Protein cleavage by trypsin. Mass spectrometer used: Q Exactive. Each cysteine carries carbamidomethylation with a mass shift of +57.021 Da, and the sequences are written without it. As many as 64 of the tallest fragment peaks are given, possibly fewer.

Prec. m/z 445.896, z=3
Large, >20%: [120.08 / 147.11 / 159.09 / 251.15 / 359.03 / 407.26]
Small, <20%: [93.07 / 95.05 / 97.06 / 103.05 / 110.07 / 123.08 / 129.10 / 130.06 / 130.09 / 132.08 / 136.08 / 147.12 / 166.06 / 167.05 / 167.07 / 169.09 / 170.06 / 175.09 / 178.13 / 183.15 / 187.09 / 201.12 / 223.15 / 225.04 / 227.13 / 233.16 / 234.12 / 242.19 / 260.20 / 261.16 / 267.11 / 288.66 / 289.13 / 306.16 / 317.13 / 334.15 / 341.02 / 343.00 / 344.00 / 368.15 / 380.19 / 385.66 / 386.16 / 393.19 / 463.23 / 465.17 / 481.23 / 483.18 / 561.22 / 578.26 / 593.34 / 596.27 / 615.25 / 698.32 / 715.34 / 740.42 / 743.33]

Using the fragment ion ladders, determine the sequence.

Precursor m/z 445.896 at 3+ works out to 1334.666 Da neutral mass.

y ladder from the C-terminus, baseline water + proton = 19.018:
y1 147.11: +128.09 = K
y2 260.20: +113.09 = L/I
y3 407.26: +147.06 = F
y4 593.34: +186.08 = W
y5 740.42: +147.08 = F
What remains between the final y ion and the whole peptide (MH+)? 595.25 = a stretch of undetermined residues

b ions read from the N-terminal end; the starting point is a proton (1.007):
b2 251.15: +250.14 = a gap that could be H + L/I
b3 380.19: +129.04 = E
b5 596.27: +216.08 = a gap that could be D + T, or E + S
b6 743.33: +147.06 = F

These singly charged ions give only part of the sequence: [gap 250.14]E[gap 216.08]FWFLK. Each L may be isoleucine.

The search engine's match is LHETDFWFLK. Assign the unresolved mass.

The gap of 250.14 is LH, calculated 250.143.
The gap of 216.08 is TD, calculated 216.075.
The peptide's calculated mass is 1334.666 Da.

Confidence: 0.99
Fragment annotation:
147.11  y1
260.20  y2
407.26  y3
593.34  y4
740.42  y5
251.15  b2
380.19  b3
596.27  b5
743.33  b6
129.10  y1-H2O
130.09  y1-NH3
242.19  y2-H2O
288.66  y4-NH3 2+
463.23  b4-H2O
578.26  b5-H2O
223.15  a2
715.34  a6
233.16  internal FL-CO
261.16  internal FL
267.11  internal HE
306.16  internal FW-CO
334.15  internal FW
368.15  internal HET
483.18  internal HETD
110.07  imm(H)
120.08  imm(F)
159.09  imm(W)